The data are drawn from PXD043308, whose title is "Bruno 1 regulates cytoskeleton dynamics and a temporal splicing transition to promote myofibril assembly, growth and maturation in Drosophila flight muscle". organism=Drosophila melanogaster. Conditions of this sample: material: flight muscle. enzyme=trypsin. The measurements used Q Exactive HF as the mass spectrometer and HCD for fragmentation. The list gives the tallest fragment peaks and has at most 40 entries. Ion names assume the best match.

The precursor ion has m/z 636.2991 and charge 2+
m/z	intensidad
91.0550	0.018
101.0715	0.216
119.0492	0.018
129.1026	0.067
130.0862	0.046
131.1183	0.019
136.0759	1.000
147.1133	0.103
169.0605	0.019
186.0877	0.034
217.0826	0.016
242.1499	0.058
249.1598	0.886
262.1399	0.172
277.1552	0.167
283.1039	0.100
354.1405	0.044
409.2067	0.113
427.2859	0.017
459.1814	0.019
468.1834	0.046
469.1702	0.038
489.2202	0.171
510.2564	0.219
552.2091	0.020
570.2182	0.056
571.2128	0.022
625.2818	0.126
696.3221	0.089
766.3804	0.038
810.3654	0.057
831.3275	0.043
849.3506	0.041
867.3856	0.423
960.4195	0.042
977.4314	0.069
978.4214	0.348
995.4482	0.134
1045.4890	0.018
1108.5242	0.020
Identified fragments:
  147.1133 y1 +K
  262.1399 y2 +D
  409.2067 y3 +F
  510.2564 y4 +T
  625.2818 y5 +D
  696.3221 y6 +A
  810.3654 y7 +N
  867.3856 y8 +G
  995.4482 y9 +Q
  1108.5242 y10 +L
  277.1552 b2 +YL
  129.1026 y1-H2O
  130.0862 y1-NH3
  977.4314 y9-H2O
  978.4214 y9-NH3
  489.2202 y9-H2O^2
  249.1598 a2
  186.0877 internal QG
  217.0826 internal DT
  242.1499 internal LQ
  101.0715 imm Q
  136.0759 imm Y
Suggested sequence: YLQGNADTFDK
Conf.: 0.99
PTMs: none; Molecular formula: C56H82N14O20; Calculated mass: 1270.5830 Da; Intensity explained: 88%; Backbone bonds with an ion: 10 of 10; Termini: one end was not made by the enzyme